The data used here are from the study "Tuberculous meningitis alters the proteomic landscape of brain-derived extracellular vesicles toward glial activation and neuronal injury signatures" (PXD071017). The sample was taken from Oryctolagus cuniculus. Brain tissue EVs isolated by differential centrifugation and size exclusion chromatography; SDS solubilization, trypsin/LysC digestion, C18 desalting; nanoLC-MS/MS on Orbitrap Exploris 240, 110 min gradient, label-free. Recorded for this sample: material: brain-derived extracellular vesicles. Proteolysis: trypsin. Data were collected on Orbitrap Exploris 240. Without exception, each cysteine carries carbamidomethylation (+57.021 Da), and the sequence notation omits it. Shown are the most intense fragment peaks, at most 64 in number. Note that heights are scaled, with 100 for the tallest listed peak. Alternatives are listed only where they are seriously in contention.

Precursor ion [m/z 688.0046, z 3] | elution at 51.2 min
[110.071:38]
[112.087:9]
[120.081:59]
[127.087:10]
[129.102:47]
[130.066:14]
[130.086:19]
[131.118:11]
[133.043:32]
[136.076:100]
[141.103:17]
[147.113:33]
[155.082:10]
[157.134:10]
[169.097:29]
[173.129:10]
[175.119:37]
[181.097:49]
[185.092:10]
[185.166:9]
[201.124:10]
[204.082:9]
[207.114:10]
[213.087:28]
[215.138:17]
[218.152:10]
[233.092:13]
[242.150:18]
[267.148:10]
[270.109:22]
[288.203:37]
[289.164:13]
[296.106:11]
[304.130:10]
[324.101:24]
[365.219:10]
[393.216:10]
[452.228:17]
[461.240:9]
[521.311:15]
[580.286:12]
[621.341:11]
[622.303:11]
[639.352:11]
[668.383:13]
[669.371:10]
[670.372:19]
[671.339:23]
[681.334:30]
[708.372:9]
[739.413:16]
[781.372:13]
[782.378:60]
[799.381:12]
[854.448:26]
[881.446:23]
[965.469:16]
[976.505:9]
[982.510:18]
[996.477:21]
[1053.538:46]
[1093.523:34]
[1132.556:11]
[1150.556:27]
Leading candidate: QPALSAACLGPDVTTQYGGR
Confidence: 99%
Chemical formula: C87H140N26O30S
Share of listed intensity explained: 38%
Bond coverage: 12 of 19
Protein match: Acylamino-acid-releasing enzyme (APEH, P25154)
Position in protein: 23-42
Residues whose order the peaks leave open: Q1-A7
Matched peaks:
[110.071:38] (none)
[112.087:9] (immonium R-NH3)
[120.081:59] (none)
[127.087:10] (none)
[129.102:47] (none)
[130.066:14] (none)
[130.086:19] (none)
[131.118:11] (none)
[133.043:32] (immonium C(cam))
[136.076:100] (immonium Y)
[141.103:17] (none)
[147.113:33] (none)
[155.082:10] (none)
[157.134:10] (none)
[169.097:29] (none)
[173.129:10] (none)
[175.119:37] (y1)
[181.097:49] (none)
[185.092:10] (none)
[185.166:9] (none)
[201.124:10] (none)
[204.082:9] (none)
[207.114:10] (none)
[213.087:28] (none)
[215.138:17] (none)
[218.152:10] (none)
[233.092:13] (none)
[242.150:18] (none)
[267.148:10] (none)
[270.109:22] (int(GPD))
[288.203:37] (none)
[289.164:13] (y3)
[296.106:11] (none)
[304.130:10] (none)
[324.101:24] (none)
[365.219:10] (none)
[393.216:10] (b4-NH3)
[452.228:17] (y4)
[461.240:9] (none)
[521.311:15] (none)
[580.286:12] (y5)
[621.341:11] (b7-H2O)
[622.303:11] (none)
[639.352:11] (b7)
[668.383:13] (none)
[669.371:10] (none)
[670.372:19] (none)
[671.339:23] (none)
[681.334:30] (y6)
[708.372:9] (none)
[739.413:16] (none)
[781.372:13] (b8-H2O)
[782.378:60] (y7)
[799.381:12] (b8)
[854.448:26] (none)
[881.446:23] (y8)
[965.469:16] (none)
[976.505:9] (none)
[982.510:18] (none)
[996.477:21] (y9)
[1053.538:46] (none)
[1093.523:34] (y10)
[1132.556:11] (y11-H2O)
[1150.556:27] (y11)
Probably co-isolated: YCAQDAFFQVK/2 at m/z 688.82, with y1 at 147.113; b2 at 324.101; y4 at 521.311; y5 at 668.383; y6 at 739.413; y7 at 854.448; y9 at 1053.538